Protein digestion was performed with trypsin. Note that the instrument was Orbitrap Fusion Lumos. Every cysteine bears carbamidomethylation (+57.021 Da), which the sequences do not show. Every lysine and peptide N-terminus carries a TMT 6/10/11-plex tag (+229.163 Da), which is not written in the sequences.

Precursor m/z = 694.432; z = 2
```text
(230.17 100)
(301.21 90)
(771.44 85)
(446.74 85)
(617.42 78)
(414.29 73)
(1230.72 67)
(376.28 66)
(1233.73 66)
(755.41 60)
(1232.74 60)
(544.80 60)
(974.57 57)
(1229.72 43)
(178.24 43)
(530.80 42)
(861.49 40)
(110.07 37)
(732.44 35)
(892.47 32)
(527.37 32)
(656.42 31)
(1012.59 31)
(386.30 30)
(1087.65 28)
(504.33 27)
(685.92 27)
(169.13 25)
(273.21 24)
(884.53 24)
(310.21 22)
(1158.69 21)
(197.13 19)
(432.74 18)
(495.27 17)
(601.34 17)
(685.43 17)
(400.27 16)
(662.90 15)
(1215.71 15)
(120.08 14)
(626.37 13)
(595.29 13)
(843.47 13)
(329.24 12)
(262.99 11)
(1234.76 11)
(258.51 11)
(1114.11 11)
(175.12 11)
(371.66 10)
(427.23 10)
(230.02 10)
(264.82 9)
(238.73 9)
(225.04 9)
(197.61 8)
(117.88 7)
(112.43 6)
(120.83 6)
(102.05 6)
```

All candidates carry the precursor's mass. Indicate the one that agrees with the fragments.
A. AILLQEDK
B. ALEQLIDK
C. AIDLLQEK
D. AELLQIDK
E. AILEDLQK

Answer: E (AILEDLQK).

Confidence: firm
Fragment assignments: 230.17 is tag ion, 301.21 is b(1), 771.44 is b(5), 617.42 is y(3), 414.29 is b(2), 376.28 is y(1), 974.57 is y(6), 861.49 is y(5), 732.44 is y(4), 527.37 is b(3), 656.42 is b(4), 1012.59 is b(7), 386.30 is a(2), 1087.65 is y(7), 504.33 is y(2), 685.92 is precursor-NH3 2+, 273.21 is a(1), 884.53 is b(6), 685.43 is precursor-H2O 2+, 843.47 is y(5)-H2O, 102.05 is immonium E